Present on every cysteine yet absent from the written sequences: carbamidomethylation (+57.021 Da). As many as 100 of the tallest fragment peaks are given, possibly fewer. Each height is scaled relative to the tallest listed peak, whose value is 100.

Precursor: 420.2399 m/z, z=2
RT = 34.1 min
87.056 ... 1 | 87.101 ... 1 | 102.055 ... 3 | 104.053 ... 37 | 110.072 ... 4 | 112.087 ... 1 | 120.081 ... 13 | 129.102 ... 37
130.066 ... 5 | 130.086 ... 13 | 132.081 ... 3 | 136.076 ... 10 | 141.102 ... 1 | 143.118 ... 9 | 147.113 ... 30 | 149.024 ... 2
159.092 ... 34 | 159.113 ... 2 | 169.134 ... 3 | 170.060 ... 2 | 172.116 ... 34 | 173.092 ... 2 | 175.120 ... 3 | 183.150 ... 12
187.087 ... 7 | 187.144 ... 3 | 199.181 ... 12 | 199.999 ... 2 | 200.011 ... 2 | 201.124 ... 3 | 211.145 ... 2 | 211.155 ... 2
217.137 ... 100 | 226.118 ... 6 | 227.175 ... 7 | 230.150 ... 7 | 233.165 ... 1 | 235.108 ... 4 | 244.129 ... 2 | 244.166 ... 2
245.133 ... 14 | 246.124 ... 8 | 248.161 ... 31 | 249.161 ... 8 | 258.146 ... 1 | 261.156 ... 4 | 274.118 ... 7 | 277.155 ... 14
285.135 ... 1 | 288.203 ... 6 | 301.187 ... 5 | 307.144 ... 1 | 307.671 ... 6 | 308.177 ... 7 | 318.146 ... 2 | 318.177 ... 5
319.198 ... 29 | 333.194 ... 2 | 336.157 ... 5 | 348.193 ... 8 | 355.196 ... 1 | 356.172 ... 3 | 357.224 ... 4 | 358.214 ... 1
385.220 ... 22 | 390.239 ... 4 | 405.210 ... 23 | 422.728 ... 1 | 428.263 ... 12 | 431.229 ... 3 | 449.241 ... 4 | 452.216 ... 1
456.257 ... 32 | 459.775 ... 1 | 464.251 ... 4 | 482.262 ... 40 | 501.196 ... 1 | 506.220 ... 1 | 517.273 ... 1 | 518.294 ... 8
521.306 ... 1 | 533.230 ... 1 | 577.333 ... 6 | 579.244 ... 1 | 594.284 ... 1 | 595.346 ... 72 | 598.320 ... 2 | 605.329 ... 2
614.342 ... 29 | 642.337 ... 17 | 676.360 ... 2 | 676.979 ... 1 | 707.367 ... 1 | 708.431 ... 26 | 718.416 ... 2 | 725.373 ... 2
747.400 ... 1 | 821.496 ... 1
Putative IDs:
* MIIYATK 0.99
Modified residues: none
Elemental formula: C39H66N8O10S
Mass error: +3.6 ppm
Explained intensity: 57%
Cleavages seen: 6 of 6
Peak assignments:
Imm-M	104.053
y(1)-H2O+	129.102
y(1)-NH3+	130.086
Imm-Y	136.076
y(1)+	147.113
int AT	173.092
int II-CO	199.181
a(2)+	217.137
int II	227.175
y(2)-H2O+	230.150
int YA	235.108
b(2)+	245.133
y(2)+	248.161
int IY-CO	249.161
int IY	277.155
y(3)-H2O+	301.187
int YAT-H2O	318.146
y(3)+	319.198
int YAT	336.157
int IYA	348.193
b(3)+	358.214
int IIY	390.239
int IYAT	449.241
y(4)-H2O+	464.251
y(4)+	482.262
y(5)-H2O+	577.333
y(5)+	595.346
y(6)+	708.431
Looks chimeric with: RVEAWPISGNK/3 at m/z 419.56, with y(2)+ 261.156, y(3)+ 318.177, b(3)+ 385.220, y(4)+ 405.210, b(4)+ 456.257, y(5)+ 518.294, b(5)+ 642.337

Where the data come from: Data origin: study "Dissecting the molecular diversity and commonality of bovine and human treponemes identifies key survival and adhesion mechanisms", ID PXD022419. Experimental condition: organism: Treponema phagedenis; material: cell pellet. The protease used was trypsin. Mass spectrometer used: Q Exactive.